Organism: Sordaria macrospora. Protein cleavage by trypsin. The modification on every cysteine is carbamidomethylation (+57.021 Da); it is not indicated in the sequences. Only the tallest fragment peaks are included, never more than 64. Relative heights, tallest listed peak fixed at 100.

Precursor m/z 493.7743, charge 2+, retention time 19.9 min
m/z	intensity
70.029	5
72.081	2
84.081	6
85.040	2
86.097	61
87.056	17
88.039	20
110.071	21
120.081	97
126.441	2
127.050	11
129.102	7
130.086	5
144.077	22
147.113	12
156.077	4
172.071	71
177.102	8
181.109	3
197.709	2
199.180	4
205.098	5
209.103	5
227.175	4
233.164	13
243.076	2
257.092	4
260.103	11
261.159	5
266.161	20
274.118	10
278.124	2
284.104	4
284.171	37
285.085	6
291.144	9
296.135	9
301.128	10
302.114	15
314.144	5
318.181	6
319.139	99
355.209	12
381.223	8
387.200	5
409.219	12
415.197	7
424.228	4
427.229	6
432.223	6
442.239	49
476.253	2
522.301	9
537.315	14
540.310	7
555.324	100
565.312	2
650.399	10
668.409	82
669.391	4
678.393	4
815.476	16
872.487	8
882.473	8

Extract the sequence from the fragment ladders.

Charge 2+ and m/z 493.7743 put the neutral mass of the precursor at 985.534 Da.

Here is the y series, read from the C-terminus and starting from water plus a proton (19.018):
y1 147.113: +128.095 = K
y2 284.171: +137.058 = H
y3 355.209: +71.038 = A
y4 442.239: +87.030 = S
y5 555.324: +113.085 = L/I
y6 668.409: +113.085 = L/I
y7 815.476: +147.067 = F
Intact peptide (MH+) less the final y ion: 171.07 = possibly G + N (order not shown)

Take a proton (1.007) as the start and read the b series from the N-terminus:
b2 172.071: +171.064 = possibly G + N (order not shown)
b3 319.139: +147.068 = F
b4 432.223: +113.084 = L/I

Reading, N- to C-terminus: {171.064}FLLSAHK (unresolved stretches are given as masses). L = Leu or Ile.

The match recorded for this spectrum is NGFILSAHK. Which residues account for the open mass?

Gap 171.064 -> NG (171.064)
Its calculated mass is 985.535 Da, and the precursor gives 985.534.

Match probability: 99%
Identified fragments: 555.32 (y5), 319.14 (b3), 120.08 (immonium F), 668.41 (y6), 172.07 (b2), 86.10 (immonium L/I), 442.24 (y4), 284.17 (y2), 144.08 (a2), 110.07 (immonium H), 266.16 (y2-H2O), 87.06 (a1), 815.48 (y7), 302.11 (b3-NH3), 537.32 (y5-H2O), 233.16 (int(FI-CO)), 355.21 (y3), 409.22 (int(LSAH)), 147.11 (y1), 301.13 (b3-H2O), 650.40 (y6-H2O), 296.14 (int(SAH)), 291.14 (a3), 177.10 (int(GF-CO)), 415.20 (b4-NH3), 129.10 (y1-H2O), 432.22 (b4), 318.18 (int(GFI)), 84.08 (immonium K-NH3), 130.09 (y1-NH3), 205.10 (int(GF)), 209.10 (int(AH)), 261.16 (int(FI)), 424.23 (y4-H2O), 227.18 (int(IL)), 199.18 (int(IL-CO)), 181.11 (int(AH-CO)), 278.12 (int(SAH-H2O))